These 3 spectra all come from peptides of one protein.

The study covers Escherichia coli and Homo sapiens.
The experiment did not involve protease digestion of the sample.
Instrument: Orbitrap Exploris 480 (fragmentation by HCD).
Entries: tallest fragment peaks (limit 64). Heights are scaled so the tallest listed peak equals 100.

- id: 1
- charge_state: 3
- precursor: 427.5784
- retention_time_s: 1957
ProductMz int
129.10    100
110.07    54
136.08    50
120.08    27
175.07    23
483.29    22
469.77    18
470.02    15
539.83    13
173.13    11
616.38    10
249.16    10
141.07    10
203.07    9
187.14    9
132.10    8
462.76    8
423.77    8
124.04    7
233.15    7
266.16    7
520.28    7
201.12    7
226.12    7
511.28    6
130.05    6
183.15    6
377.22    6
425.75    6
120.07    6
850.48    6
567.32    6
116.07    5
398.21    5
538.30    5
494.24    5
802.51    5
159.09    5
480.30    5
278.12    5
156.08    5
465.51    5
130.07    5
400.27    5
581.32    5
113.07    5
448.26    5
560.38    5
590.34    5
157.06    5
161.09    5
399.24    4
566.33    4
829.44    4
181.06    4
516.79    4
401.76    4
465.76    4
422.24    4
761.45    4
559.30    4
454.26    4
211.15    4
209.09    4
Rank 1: DSLYNKAKKLT
Est. probability: 99%
Matched peaks:
120.07: y1
233.15: y2
560.38: y5
802.51: y7
401.76: y7^2+
483.29: y8^2+
539.83: y9^2+
203.07: b2
175.07: a2
136.08: imm(Y)

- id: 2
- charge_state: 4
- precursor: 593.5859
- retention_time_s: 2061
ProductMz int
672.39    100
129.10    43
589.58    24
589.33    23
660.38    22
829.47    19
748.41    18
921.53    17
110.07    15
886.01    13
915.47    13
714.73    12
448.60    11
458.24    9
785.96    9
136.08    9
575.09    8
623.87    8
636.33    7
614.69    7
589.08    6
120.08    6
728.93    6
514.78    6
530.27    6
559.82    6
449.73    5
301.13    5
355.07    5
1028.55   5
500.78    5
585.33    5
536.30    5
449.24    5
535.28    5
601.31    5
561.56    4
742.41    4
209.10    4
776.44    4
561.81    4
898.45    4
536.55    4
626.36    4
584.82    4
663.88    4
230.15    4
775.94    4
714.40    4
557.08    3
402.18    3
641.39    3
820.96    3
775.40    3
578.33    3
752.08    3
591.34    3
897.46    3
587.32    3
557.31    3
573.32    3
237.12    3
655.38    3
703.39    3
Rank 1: KTYHALSNLPKARAALTSARTT
Est. probability: 99%
Matched peaks:
535.28: y5
636.33: y6
559.82: y11^2+
623.87: y12^2+
672.39: y13^2+
448.60: y13^3+
728.93: y14^2+
785.96: y15^2+
829.47: y16^2+
886.01: y17^2+
921.53: y18^2+
614.69: y18^3+
660.38: y19^3+
714.73: y20^3+
536.30: y20^4+
748.41: y21^3+
561.56: y21^4+
230.15: b2
530.27: b4
601.31: b5
915.47: b8
458.24: b8^2+
1028.55: b9
514.78: b9^2+
776.44: b14^2+
663.88: y13-NH3^2+
820.96: y16-NH3^2+
897.46: b8-H2O
898.45: b8-NH3
449.24: b8-H2O^2+
449.73: b8-NH3^2+
589.08: precursor-H2O^4+
589.33: precursor-NH3^4+
209.10: HA internal
402.18: TYH internal
110.07: imm(H)
136.08: imm(Y)
536.55: y20^4+ iso1
561.81: y21^4+ iso1
589.58: precursor-NH3^4+ iso1

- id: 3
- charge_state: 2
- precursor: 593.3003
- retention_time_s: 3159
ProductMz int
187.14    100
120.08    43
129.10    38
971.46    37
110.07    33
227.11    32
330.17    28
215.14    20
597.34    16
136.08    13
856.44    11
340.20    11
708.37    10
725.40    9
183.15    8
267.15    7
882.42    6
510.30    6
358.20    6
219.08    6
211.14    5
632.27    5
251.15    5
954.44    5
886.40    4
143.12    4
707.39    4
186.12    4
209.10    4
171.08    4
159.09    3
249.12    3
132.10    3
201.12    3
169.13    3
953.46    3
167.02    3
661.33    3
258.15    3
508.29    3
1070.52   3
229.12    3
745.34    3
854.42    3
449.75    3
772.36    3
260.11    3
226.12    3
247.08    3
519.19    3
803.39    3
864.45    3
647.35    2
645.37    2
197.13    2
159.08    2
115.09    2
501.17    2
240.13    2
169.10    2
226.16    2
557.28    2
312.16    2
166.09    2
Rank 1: TLDMQSGIIHA
Est. probability: 99%
Matched peaks:
227.11: y2
340.20: y3
510.30: y5
597.34: y6
725.40: y7
856.44: y8
971.46: y9
215.14: b2
330.17: b3
209.10: y2-H2O
707.39: y7-H2O
708.37: y7-NH3
953.46: y9-H2O
954.44: y9-NH3
197.13: b2-H2O
312.16: b3-H2O
187.14: a2
201.12: LD-CO internal
219.08: DM-CO internal
229.12: LD internal
240.13: SGI-H2O internal
247.08: DM internal
251.15: IH internal
258.15: SGI internal
260.11: MQ internal
110.07: imm(H)

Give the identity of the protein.
26S proteasome non-ATPase regulatory subunit 11 (PSMD11, O00231, Homo sapiens).

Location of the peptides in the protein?
KTYHALSNLPKARAALTSARTT (175-196), TLDMQSGIIHA (209-219), DSLYNKAKKLT (412-422).

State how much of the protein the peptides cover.
44 of 422 residues, which is 10%.